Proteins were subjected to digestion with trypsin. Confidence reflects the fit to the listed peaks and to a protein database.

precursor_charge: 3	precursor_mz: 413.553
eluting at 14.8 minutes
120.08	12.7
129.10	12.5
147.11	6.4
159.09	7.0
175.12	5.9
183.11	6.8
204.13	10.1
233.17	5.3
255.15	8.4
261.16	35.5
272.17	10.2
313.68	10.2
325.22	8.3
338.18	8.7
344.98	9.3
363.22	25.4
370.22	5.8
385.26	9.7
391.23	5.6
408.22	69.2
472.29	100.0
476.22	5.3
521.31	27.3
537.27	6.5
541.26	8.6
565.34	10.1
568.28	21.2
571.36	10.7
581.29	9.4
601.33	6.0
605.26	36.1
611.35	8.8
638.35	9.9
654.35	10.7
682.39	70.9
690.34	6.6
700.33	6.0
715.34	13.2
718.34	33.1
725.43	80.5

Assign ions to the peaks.
408.22 = y4+, 605.26 = b5+, 261.16 = y3+, 718.34 = b6+, 521.31 = y5+, 120.08 = F immonium, 129.10 = y1-H2O+, 654.35 = b6-CH4SO+, 204.13 = y2+, 541.26 = b5-CH4SO+, 147.11 = y1+, 476.22 = b4+

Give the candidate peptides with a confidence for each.
M[+15.9949]AKEELLFGGK, probability 99%

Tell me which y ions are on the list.
y1, y2, y3, y4 and y5.

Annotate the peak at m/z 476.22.
mz=476.22; ion=b4+; description=the first 4 residues (MAKE), charge 1+

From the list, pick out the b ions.
b4, b5 and b6.

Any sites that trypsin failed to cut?
1 found, after K3.